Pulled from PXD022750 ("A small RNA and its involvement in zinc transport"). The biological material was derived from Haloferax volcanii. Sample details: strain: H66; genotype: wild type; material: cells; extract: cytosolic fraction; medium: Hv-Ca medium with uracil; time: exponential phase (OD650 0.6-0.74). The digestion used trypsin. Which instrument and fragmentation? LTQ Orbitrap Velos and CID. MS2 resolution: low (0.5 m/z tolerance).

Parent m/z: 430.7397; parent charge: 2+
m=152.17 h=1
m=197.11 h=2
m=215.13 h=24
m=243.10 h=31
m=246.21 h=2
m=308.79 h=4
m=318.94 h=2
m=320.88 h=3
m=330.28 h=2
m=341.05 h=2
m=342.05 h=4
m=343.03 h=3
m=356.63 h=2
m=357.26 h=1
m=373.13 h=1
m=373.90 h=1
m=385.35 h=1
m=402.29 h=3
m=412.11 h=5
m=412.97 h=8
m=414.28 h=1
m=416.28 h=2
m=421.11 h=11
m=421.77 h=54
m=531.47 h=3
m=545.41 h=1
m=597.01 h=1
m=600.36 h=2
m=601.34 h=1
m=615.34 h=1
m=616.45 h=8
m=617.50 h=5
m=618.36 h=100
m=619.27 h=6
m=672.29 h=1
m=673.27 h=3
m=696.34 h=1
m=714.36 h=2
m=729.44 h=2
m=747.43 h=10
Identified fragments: 215.13 a2, 243.10 b2, 402.29 y4, 421.77 precursor-H2O++, 531.47 y5, 618.36 y6, 619.27 y6 isotope, 729.44 y7-H2O, 747.43 y7
Call: LESEGVVK - very high
Calculated monoisotopic mass: 859.4651 Da; Matched intensity: 73%; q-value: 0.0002; Protein match: Lrp/AsnC family transcriptional regulator (FQA18_06085, A0A558GCN2); Protein positions: 47-54; Order taken from the database: G5-K8